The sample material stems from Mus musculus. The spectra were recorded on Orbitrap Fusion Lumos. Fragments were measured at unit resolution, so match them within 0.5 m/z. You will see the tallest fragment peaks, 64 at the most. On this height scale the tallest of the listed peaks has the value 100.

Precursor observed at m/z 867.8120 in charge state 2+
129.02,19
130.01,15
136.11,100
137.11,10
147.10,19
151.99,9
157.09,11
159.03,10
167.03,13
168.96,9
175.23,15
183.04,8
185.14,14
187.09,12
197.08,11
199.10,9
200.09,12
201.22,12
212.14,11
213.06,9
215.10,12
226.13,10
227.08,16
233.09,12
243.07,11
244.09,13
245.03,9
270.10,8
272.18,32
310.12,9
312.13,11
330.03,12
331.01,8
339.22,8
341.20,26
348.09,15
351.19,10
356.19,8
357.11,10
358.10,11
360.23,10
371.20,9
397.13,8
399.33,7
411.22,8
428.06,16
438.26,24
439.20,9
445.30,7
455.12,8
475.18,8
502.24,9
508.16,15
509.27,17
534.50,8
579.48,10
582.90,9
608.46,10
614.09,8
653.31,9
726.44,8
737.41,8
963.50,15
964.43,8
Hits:
#1 EMDMS(+79.97)PEEVAPS(+79.97)PR, probability 98%
Mods: phosphorylation on S5 and phosphorylation on S12
Error: +0.9 ppm
Bonds covered: 2 of 13
Protein: E3 ubiquitin-protein ligase TRIM32 (Trim32, Q8CH72)
Residues: 326-339
Precursor neutral mass: 1733.609 Da
Marked peaks:
157.09 → y1-H2O
175.23 → y1
233.09 → a2
243.07 → b2-H2O
272.18 → y2
341.20 → y3-H3PO4
348.09 → a3
358.10 → b3-H2O
438.26 → y4-H3PO4
509.27 → y5-H3PO4
608.46 → y6-H3PO4
737.41 → y7-H3PO4
963.50 → y9-H3PO4